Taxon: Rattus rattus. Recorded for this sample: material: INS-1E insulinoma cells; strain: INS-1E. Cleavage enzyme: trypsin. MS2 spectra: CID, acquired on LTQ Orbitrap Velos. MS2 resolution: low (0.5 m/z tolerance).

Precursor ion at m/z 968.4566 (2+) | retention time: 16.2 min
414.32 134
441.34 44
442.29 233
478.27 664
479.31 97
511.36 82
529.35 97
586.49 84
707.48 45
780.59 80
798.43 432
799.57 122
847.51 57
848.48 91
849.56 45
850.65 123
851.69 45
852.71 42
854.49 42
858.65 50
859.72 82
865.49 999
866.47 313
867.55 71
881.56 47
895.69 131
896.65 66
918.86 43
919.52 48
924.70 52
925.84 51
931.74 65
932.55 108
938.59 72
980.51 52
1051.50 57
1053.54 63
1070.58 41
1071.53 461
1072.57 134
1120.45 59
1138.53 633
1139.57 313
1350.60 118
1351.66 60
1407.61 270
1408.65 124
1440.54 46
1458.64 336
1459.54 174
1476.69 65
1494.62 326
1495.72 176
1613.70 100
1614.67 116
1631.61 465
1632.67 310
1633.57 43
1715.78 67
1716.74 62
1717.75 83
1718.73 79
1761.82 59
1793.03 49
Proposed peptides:
- (itraq8)-HSGPN(deam)SADSANDGFVR, probability 99%
Calculated mass: 1934.9025 Da
Precursor error: -2.0 ppm
Matched intensity: 74%
Backbone bonds with an ion: 10 of 15
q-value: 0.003
Protein: Heterogeneous nuclear ribonucleoprotein F (Hnrnpf, Q794E4)
Measured neutral mass: 1934.899 Da
Residues whose order the peaks leave open: P4-N5, S9-A10, N11-D12, G13-V15
Peak annotations:
865.49 → y8
478.27 → y4
1138.53 → y11
1071.53 → b8
798.43 → b5
1458.64 → b12
1494.62 → y15
866.47 → y8 13C
1139.57 → y11 13C
1407.61 → y14
442.29 → b1
1495.72 → y15 13C
1459.54 → b12 13C
414.32 → a1
1072.57 → b8 13C
1408.65 → y14 13C
799.57 → b5 13C
1350.60 → y13
529.35 → b2
479.31 → y4 13C
848.48 → y8-NH3
586.49 → b3
511.36 → b2-H2O
938.59 → b7-H2O
1476.69 → y15-H2O
1053.54 → b8-H2O
1351.66 → y13 13C
1120.45 → y11-H2O
1761.82 → b15
1051.50 → y10
847.51 → y8-H2O
980.51 → y9
881.56 → b15²⁺
1440.54 → b12-H2O
849.56 → y8-NH3 13C
707.48 → y6